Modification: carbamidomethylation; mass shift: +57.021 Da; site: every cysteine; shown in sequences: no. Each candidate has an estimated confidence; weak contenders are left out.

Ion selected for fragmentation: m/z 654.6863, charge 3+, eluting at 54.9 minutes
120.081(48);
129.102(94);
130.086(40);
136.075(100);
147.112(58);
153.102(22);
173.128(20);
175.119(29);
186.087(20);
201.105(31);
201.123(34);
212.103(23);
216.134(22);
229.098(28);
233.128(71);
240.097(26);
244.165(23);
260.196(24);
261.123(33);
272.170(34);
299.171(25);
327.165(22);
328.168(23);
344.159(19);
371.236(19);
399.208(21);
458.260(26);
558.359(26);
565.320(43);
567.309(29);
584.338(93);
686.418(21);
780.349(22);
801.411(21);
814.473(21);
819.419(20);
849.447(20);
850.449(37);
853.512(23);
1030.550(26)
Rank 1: SKLEPYTLSEQQANLIK
Certainty: 0.99
Modified residues: none
Mass error: -5.0 ppm
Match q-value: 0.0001
Measured neutral mass: 1961.037 Da
Order taken from the database: S1-K2, L3-E4, P5-T7, S9-E10, N14-L15
Identified fragments:
147.112	y1
260.196	y2
244.165	y4²⁺
558.359	y5
686.418	y6
814.473	y7
1030.550	y9
216.134	b2
458.260	b4
819.419	b7
129.102	y1-H2O
130.086	y1-NH3
801.411	b7-H2O
299.171	int. ANL
136.075	Y immonium

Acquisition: The sample was taken from Mus musculus. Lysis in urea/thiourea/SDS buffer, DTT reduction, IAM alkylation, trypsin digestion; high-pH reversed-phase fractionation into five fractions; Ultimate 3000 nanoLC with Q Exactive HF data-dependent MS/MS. Proteins were cut into peptides with trypsin. For these measurements the instrument was Q Exactive HF and fragmentation was done by HCD.